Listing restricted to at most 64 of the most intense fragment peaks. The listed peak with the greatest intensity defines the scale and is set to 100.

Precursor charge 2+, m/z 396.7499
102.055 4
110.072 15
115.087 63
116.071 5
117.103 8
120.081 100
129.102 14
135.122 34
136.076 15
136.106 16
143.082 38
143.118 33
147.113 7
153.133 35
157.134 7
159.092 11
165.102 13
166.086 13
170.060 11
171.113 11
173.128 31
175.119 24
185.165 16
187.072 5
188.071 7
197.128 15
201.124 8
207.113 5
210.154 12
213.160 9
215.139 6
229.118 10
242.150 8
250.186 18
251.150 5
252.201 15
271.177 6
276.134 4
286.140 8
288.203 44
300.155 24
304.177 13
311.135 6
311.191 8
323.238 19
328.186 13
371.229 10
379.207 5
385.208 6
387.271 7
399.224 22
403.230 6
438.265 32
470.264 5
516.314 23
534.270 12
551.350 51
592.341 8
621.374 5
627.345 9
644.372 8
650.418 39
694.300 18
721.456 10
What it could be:
1. AAVLDAVK(+6) - 99%
Mods: a heavy SILAC label on K8; Matched intensity: 40%; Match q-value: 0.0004; Protein: Collagen alpha-3(VI) chain (Col6a3, E9PWQ3); Organism: Mus musculus; Neutral mass: 791.485 Da; Order not shown by the fragments: none
Annotation: 115.087: a2, 135.122: y1-H2O, 136.106: y1-NH3, 143.082: b2, 153.133: y1, 242.150: b3, 252.201: y2, 286.140: int DAV, 300.155: int LDA, 323.238: y3, 328.186: int VLD, 399.224: int AVLD, 438.265: y4, 470.264: b5, 551.350: y5, 650.418: y6, 721.456: y7

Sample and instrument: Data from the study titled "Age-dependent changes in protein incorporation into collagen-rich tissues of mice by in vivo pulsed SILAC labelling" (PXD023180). This sample is of Mus musculus origin. Conditions of this sample: treatment: pulsed SILAC heavy lysine diet. The peptides come from proteins digested with trypsin. Fragmentation = HCD.